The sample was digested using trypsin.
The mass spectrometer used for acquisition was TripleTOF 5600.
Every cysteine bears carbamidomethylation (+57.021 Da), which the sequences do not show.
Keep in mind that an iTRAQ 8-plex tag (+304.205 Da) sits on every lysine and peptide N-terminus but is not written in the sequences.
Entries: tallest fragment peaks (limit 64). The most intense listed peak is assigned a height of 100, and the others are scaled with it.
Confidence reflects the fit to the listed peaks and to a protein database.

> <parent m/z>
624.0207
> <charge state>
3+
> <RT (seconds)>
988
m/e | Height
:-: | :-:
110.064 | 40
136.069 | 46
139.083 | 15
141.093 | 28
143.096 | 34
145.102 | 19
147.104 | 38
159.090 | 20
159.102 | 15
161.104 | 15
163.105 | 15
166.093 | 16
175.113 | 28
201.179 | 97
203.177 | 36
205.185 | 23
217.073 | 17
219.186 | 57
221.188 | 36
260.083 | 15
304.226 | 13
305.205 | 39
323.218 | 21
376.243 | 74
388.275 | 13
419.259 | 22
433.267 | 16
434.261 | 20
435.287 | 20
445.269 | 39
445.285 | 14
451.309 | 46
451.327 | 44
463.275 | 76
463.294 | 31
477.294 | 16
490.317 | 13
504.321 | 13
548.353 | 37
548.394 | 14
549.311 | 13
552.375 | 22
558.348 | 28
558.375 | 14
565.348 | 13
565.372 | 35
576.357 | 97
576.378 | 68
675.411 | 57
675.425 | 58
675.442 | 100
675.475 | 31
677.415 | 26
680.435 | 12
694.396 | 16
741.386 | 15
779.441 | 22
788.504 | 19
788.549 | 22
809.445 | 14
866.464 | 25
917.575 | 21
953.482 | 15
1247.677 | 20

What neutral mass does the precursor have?
Subtract 1.00728 from the m/z and multiply the result by 3: 1869.040 Da.

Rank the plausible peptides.
ASIVLESGDENK
Confidence in the match: secure

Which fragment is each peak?
  376.24 b1
  435.29 a2
  445.27 b2-H2O
  451.33 y1
  463.28 b2
  558.35 b3-H2O
  565.37 y2
  576.36 b3
  675.44 b4
  694.40 y3
  788.50 b5
  809.45 y4
  866.46 y5
  917.58 b6
  953.48 y6

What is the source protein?
peptidylprolyl isomerase (Ahy_A07g035872, A0A445CEP7), residues 89 to 100; number of other genes with the same peptide: 1.

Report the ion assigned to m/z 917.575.
Peak m/z 917.575 -> b6: the first 6 residues (ASIVLE), charge 1+.